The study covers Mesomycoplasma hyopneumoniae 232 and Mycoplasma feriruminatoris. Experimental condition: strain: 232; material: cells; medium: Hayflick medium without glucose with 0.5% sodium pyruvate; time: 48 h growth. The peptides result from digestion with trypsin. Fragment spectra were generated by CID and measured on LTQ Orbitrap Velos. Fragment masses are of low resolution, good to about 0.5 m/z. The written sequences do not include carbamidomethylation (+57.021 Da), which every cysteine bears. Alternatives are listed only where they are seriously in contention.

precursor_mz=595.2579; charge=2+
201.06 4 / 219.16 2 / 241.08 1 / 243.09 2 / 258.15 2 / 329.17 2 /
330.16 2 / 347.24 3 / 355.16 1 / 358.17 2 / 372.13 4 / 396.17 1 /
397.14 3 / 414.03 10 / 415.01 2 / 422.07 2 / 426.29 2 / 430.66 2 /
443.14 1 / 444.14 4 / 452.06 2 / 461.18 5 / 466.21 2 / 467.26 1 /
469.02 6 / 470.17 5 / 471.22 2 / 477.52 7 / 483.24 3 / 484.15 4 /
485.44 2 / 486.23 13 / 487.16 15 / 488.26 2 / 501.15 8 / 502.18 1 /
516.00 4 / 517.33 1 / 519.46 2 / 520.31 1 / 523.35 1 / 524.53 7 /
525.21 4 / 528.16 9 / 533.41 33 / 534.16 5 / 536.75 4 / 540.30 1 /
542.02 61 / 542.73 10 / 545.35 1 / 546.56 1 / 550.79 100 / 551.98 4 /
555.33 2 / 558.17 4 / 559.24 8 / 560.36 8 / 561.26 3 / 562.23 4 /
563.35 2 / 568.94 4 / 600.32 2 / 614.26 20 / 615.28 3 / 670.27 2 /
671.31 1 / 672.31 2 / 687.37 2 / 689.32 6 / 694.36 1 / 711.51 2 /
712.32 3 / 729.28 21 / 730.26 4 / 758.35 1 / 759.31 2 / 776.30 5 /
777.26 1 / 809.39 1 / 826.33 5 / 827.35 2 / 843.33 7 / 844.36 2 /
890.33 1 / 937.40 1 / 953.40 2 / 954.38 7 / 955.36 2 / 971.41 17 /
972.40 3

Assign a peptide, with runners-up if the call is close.
QGNNSLDNQEA (very high)

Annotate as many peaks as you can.
b_7 at 729.28, b_6 at 614.26, b_9 at 971.41, b_4 at 414.03, b_5 at 501.15, y_5-NH3 at 559.24, b_8 at 843.33, b_9-NH3 at 954.38, y_6 at 689.32, b_8-NH3 at 826.33, y_7 at 776.30, y_4 at 461.18, y_2-H2O at 201.06, y_4-NH3 at 444.14, b_7 isotope at 730.26, b_5-NH3 at 484.15, y_5-H2O at 558.17, b_9 isotope at 972.40, b_6 isotope at 615.28, b_4-NH3 at 397.14, b_7-NH3 at 712.32, y_3 at 347.24, b_5-H2O at 483.24, y_3-H2O at 329.17, b_9-H2O at 953.40, y_2 at 219.16, b_8 isotope at 844.36, b_9-NH3 isotope at 955.36, b_8-NH3 isotope at 827.35, b_4 isotope at 415.01, b_5 isotope at 502.18, y_7 isotope at 777.26